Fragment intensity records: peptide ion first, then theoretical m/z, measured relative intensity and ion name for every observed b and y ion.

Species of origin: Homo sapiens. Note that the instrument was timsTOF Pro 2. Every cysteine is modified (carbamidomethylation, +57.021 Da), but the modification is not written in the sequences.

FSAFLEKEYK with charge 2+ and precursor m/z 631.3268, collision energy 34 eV
* pk 1115.541 31 = b_9
* pk 1114.578 31 = y_9
* pk 1027.546 66 = y_8
* pk 956.509 100 = y_7
* pk 952.477 16 = b_8
* pk 823.435 26 = b_7
* pk 809.440 60 = y_6
* pk 696.356 76 = y_5
* pk 695.340 40 = b_6
* pk 567.314 55 = y_4
* pk 566.297 35 = b_5
* pk 453.213 34 = b_4
* pk 439.219 47 = y_3
* pk 310.176 20 = y_2
* pk 306.145 52 = b_3
* pk 235.108 38 = b_2

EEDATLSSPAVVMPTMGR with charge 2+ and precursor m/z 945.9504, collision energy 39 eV
* pk 1345.697 4 = y_13
* pk 1330.620 22 = b_13
* pk 1232.613 41 = y_12
* pk 1199.579 24 = b_12
* pk 1145.581 25 = y_11
* pk 1100.511 12 = b_11
* pk 1058.549 33 = y_10
* pk 1001.442 4 = b_10
* pk 961.496 9 = y_9
* pk 930.405 11 = b_9
* pk 890.459 10 = y_8
* pk 833.352 37 = b_8
* pk 791.390 38 = y_7
* pk 746.320 53 = b_7
* pk 692.322 30 = y_6
* pk 659.288 14 = b_6
* pk 561.281 100 = y_5
* pk 546.204 29 = b_5
* pk 464.229 13 = y_4
* pk 445.157 23 = b_4
* pk 374.119 35 = b_3
* pk 363.181 15 = y_3
* pk 232.140 22 = y_2

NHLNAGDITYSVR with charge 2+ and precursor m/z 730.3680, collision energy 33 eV
* pk 1208.627 60 = y_11
* pk 1095.543 22 = y_10
* pk 910.463 10 = y_8
* pk 853.441 57 = y_7
* pk 835.406 53 = b_8
* pk 722.322 32 = b_7
* pk 625.330 11 = y_5
* pk 607.295 39 = b_6
* pk 550.273 71 = b_5
* pk 479.236 55 = b_4
* pk 365.193 100 = b_3
* pk 252.109 55 = b_2

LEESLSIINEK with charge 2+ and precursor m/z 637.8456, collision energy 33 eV
* pk 1161.600 6 = y_10
* pk 1032.557 100 = y_9
* pk 903.515 42 = y_8
* pk 885.493 14 = b_8
* pk 816.483 15 = y_7
* pk 772.409 12 = b_7
* pk 703.398 98 = y_6
* pk 659.325 23 = b_6
* pk 616.366 23 = y_5
* pk 572.293 32 = b_5
* pk 503.282 49 = y_4
* pk 459.209 34 = b_4
* pk 390.198 78 = y_3
* pk 372.177 14 = b_3
* pk 243.134 64 = b_2

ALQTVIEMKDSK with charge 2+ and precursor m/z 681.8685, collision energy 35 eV
* pk 1178.609 46 = y_10
* pk 1129.592 55 = b_10
* pk 1050.550 83 = y_9
* pk 1014.565 36 = b_9
* pk 949.502 68 = y_8
* pk 850.434 100 = y_7
* pk 755.430 20 = b_7
* pk 737.350 9 = y_6
* pk 626.387 22 = b_6
* pk 608.307 54 = y_5
* pk 513.303 79 = b_5
* pk 477.267 38 = y_4
* pk 414.235 45 = b_4
* pk 313.187 20 = b_3

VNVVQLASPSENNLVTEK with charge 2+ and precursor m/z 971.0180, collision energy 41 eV
* pk 1564.833 28 = b_15
* pk 1529.781 61 = y_14
* pk 1465.765 46 = b_14
* pk 1401.722 34 = y_13
* pk 1288.638 40 = y_12
* pk 1238.638 51 = b_12
* pk 1217.601 52 = y_11
* pk 1130.569 79 = y_10
* pk 817.441 79 = y_7
* pk 811.467 99 = b_8
* pk 724.435 71 = b_7
* pk 703.398 45 = y_6
* pk 653.398 89 = b_6
* pk 540.314 73 = b_5
* pk 476.271 64 = y_4
* pk 412.255 88 = b_4
* pk 377.203 54 = y_3
* pk 313.187 68 = b_3
* pk 276.155 60 = y_2
* pk 214.119 100 = b_2

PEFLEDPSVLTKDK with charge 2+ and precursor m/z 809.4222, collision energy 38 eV
* pk 1391.742 18 = y_12
* pk 1356.705 8 = b_12
* pk 1244.673 45 = y_11
* pk 1228.610 8 = b_11
* pk 1131.589 33 = y_10
* pk 1127.562 47 = b_10
* pk 1014.478 8 = b_9
* pk 1002.547 30 = y_9
* pk 915.409 20 = b_8
* pk 887.520 67 = y_8
* pk 731.325 38 = b_6
* pk 616.298 41 = b_5
* pk 604.366 35 = y_5
* pk 491.282 100 = y_4
* pk 487.255 40 = b_4
* pk 390.235 18 = y_3
* pk 374.171 80 = b_3
* pk 262.140 41 = y_2
* pk 227.103 77 = b_2

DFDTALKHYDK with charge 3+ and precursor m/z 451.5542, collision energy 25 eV
* pk 1091.516 2 = b_9
* pk 1090.553 6 = y_9
* pk 874.478 7 = y_7
* pk 803.441 16 = y_6
* pk 690.357 13 = y_5
* pk 619.314 11 = y_10(2+)
* pk 603.775 8 = b_10(2+)
* pk 562.262 25 = y_4
* pk 546.261 9 = b_9(2+)
* pk 545.780 100 = y_9(2+)
* pk 488.267 21 = y_8(2+)
* pk 479.177 6 = b_4
* pk 437.743 12 = y_7(2+)
* pk 425.203 4 = y_3
* pk 402.224 18 = y_6(2+)
* pk 378.130 12 = b_3
* pk 345.682 4 = y_5(2+)
* pk 263.103 10 = b_2
* pk 262.140 16 = y_2

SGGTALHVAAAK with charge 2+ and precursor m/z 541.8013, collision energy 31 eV
* pk 995.563 12 = y_11
* pk 938.542 26 = y_10
* pk 936.490 21 = b_11
* pk 881.520 17 = y_9
* pk 865.453 32 = b_10
* pk 794.416 100 = b_9
* pk 780.473 63 = y_8
* pk 723.378 47 = b_8
* pk 709.436 91 = y_7
* pk 624.310 40 = b_7
* pk 596.352 72 = y_6
* pk 487.251 15 = b_6
* pk 459.293 13 = y_5
* pk 374.167 11 = b_5
* pk 360.224 53 = y_4
* pk 303.130 18 = b_4
* pk 289.187 14 = y_3
* pk 218.150 20 = y_2
* pk 202.082 21 = b_3

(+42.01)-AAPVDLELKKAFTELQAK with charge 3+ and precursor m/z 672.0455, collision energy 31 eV
* pk 1107.641 17 = b_10
* pk 1035.583 19 = y_9
* pk 979.546 7 = b_9
* pk 951.041 21 = y_17(2+)
* pk 934.512 11 = b_17(2+)
* pk 915.522 100 = y_16(2+)
* pk 907.488 24 = y_8
* pk 898.993 30 = b_16(2+)
* pk 866.996 25 = y_15(2+)
* pk 836.451 34 = y_7
* pk 834.964 16 = b_15(2+)
* pk 817.462 34 = y_14(2+)
* pk 778.422 9 = b_14(2+)
* pk 759.948 30 = y_13(2+)
* pk 703.406 11 = y_12(2+)
* pk 689.383 26 = y_6
* pk 663.377 18 = b_12(2+)
* pk 638.885 21 = y_11(2+)
* pk 609.324 10 = b_6
* pk 589.843 21 = b_11(2+)
* pk 588.335 11 = y_5
* pk 518.295 18 = y_9(2+)
* pk 459.293 14 = y_4
* pk 346.208 24 = y_3

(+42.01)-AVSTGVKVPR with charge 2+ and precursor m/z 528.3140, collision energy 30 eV
* pk 942.573 27 = y_9
* pk 881.509 15 = b_9
* pk 843.505 96 = y_8
* pk 784.456 17 = b_8
* pk 756.473 52 = y_7
* pk 685.388 4 = b_7
* pk 655.425 100 = y_6
* pk 598.404 29 = y_5
* pk 557.293 18 = b_6
* pk 499.335 45 = y_4
* pk 458.225 17 = b_5
* pk 401.203 14 = b_4
* pk 371.240 21 = y_3
* pk 272.172 22 = y_2
* pk 213.123 25 = b_2

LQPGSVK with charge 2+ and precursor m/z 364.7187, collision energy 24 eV
* pk 615.346 30 = y_6
* pk 582.325 8 = b_6
* pk 487.287 100 = y_5
* pk 390.235 41 = y_4
* pk 333.213 51 = y_3
* pk 246.181 24 = y_2
* pk 242.150 21 = b_2

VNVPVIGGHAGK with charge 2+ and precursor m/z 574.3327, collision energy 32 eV
* pk 1048.590 1 = y_11
* pk 1001.553 1 = b_11
* pk 944.531 1 = b_10
* pk 934.547 6 = y_10
* pk 873.494 1 = b_9
* pk 835.478 100 = y_9
* pk 738.426 10 = y_8
* pk 639.357 17 = y_7
* pk 622.392 1 = b_6
* pk 526.273 16 = y_6
* pk 509.308 1 = b_5
* pk 469.252 6 = y_5
* pk 412.230 3 = y_4
* pk 410.240 3 = b_4
* pk 313.187 7 = b_3
* pk 275.171 1 = y_3
* pk 214.119 10 = b_2

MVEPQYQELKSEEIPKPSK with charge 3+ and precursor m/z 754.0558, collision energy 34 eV
* pk 1384.768 22 = y_12
* pk 1255.726 23 = y_11
* pk 1142.642 12 = y_10
* pk 1118.519 12 = b_9
* pk 1065.060 44 = y_18(2+)
* pk 1015.526 60 = y_17(2+)
* pk 1014.547 19 = y_9
* pk 951.004 100 = y_16(2+)
* pk 927.515 14 = y_8
* pk 902.478 31 = y_15(2+)
* pk 901.438 23 = b_15(2+)
* pk 876.392 26 = b_7
* pk 838.449 44 = y_14(2+)
* pk 798.472 21 = y_7
* pk 756.917 21 = y_13(2+)
* pk 748.333 34 = b_6
* pk 692.888 50 = y_12(2+)
* pk 669.429 30 = y_6
* pk 628.366 48 = y_11(2+)
* pk 623.810 27 = b_10(2+)
* pk 585.270 12 = b_5
* pk 571.824 23 = y_10(2+)
* pk 556.345 11 = y_5
* pk 459.293 17 = y_4
* pk 457.212 36 = b_4
* pk 360.159 44 = b_3
* pk 331.198 63 = y_3
* pk 234.145 34 = y_2
* pk 231.116 20 = b_2